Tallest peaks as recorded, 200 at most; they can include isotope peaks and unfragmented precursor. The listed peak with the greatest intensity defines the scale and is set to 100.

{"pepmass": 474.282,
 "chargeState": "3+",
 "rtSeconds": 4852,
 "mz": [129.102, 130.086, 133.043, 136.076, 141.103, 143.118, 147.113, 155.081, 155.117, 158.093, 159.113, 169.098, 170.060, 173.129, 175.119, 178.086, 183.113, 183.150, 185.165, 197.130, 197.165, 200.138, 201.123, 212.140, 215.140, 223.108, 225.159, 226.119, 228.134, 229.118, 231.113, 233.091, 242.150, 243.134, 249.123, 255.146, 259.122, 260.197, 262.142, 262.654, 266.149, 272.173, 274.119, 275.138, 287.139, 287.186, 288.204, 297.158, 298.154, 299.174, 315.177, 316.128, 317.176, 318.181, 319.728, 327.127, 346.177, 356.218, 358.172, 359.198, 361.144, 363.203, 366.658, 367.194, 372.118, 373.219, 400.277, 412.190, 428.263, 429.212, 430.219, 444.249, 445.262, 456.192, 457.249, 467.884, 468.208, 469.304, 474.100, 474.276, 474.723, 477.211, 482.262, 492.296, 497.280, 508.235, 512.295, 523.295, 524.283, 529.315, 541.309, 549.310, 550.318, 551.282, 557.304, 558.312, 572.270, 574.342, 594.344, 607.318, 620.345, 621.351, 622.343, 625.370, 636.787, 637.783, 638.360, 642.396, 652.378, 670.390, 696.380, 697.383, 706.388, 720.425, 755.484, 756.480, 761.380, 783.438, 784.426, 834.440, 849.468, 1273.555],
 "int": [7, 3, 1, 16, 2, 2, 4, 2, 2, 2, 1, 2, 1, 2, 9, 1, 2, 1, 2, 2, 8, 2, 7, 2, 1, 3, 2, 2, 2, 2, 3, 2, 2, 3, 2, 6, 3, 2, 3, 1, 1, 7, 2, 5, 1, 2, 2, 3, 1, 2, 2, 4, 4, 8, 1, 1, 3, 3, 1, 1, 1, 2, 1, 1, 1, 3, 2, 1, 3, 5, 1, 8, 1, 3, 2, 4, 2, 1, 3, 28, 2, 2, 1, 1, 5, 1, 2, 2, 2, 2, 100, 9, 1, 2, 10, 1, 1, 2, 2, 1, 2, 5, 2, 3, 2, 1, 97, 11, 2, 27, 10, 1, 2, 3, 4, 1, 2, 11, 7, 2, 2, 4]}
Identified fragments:
m/z 175.119: y1 +R
m/z 272.173: y2 +P
m/z 373.219: y3 +T
m/z 444.249: y4 +A
m/z 541.309: y5 +P
m/z 638.360: y6 +P
m/z 315.177: b2 +KW
m/z 158.093: b2++
m/z 557.304: b4 +EL
m/z 670.390: b5 +L
m/z 255.146: y2-NH3
m/z 523.295: y5-H2O
m/z 524.283: y5-NH3
m/z 620.345: y6-H2O
m/z 298.154: b2-NH3
m/z 652.378: b5-H2O
m/z 287.186: a2
m/z 529.315: a4
m/z 642.396: a5
m/z 141.103: internal-PA-CO
m/z 169.098: internal-PA
m/z 215.140: internal-EL-CO
m/z 243.134: internal-EL
m/z 266.149: internal-PPA
m/z 316.128: internal-WE
m/z 356.218: internal-ELL
m/z 367.194: internal-PPAT
m/z 429.212: internal-WEL
m/z 430.219: internal-WEL M+1
m/z 558.312: b4 M+1
ID: KWELLIPPATPR [confident, 99%]
Mods: none | Intensity explained: 53% | Bonds covered: 9 of 11 | Protein match: Peptidase S1 domain-containing protein (g.1350, A0A1B6G4D0) | Protein positions: 2-13 | Observed mass: 1419.824 Da | Residues the ladder does not order: K1-W2, E3-L4

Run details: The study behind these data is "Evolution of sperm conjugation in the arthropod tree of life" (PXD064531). Experimental condition: organism: Cuerna striata; material: spermatostyles (pooled from several males); extract: SDS-PAGE gel slice, in-gel tryptic digest; fraction: gel slice 2. Enzymatic digestion was performed using trypsin. The measurements were made on Orbitrap Fusion Lumos.